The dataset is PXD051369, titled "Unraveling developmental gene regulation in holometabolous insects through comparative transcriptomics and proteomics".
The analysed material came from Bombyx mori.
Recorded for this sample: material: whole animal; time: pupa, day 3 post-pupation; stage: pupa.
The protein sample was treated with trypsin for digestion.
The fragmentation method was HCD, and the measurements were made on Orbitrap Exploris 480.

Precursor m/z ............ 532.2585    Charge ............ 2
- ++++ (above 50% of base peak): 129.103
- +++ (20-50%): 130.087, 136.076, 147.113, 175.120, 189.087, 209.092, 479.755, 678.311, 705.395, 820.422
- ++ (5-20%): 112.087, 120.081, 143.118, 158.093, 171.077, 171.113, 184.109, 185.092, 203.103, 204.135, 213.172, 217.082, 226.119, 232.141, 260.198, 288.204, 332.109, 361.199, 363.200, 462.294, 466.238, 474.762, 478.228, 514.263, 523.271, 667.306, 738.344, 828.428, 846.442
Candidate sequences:
1. VATNPDFN[Deamidated]GK - 95%
Chemical formula: C46H70N12O17; Mass error: +4.0 ppm; Explained intensity: 36%; Cleavages seen: 4 of 9; Source protein: GB1/RHD3-type G domain-containing protein (101745423, A0A8R1WJH9); Location: 260-269; Organism: Bombyx mori; Observed mass: 1062.502 Da; Order not shown by the fragments: V1-A2, T3-N4, P5-N8
Assignments: 120.081: Imm-F, 129.103: y1-H2O, 130.087: y1-NH3, 143.118: a2, 147.113: y1, 171.113: b2, 204.135: y2, 678.311: y6